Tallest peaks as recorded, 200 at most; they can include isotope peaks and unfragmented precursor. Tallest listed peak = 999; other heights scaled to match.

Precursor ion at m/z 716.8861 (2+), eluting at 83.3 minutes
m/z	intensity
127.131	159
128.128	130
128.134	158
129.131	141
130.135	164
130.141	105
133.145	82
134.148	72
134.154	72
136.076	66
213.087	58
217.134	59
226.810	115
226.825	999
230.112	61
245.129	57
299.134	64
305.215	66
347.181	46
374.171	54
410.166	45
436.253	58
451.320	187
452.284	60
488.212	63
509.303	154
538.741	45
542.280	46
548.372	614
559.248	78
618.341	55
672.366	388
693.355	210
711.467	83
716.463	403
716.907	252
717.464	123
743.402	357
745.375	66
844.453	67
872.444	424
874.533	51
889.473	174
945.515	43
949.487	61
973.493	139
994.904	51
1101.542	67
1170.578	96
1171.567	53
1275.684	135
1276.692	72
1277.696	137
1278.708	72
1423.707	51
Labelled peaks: {"452.284": "b1+", "509.303": "b2+", "672.366": "b3+", "743.402": "b4+", "872.444": "b5+", "973.493": "b6+", "1101.542": "b7+", "1170.578": "b8-H2O+", "1171.567": "b8-NH3+", "844.453": "a5+", "136.076": "imm. Y", "305.215": "intact tag", "127.131": "tag reporter", "128.128": "tag reporter", "128.134": "tag reporter", "129.131": "tag reporter", "130.135": "tag reporter", "130.141": "tag reporter", "133.145": "tag reporter", "134.148": "tag reporter", "134.154": "tag reporter"}
First choice: (+304.21)-FGYAETQSLI, 0.99
Chemical formula: C60[13C]7H102N12[15N]2O20
Calculated monoisotopic mass: 1431.7570 Da
Mass error: +0.4 ppm
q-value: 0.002
Residues the ladder does not order: S8-I10

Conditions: Proteins were proteolysed with trypsin. Measured on Orbitrap Fusion Lumos.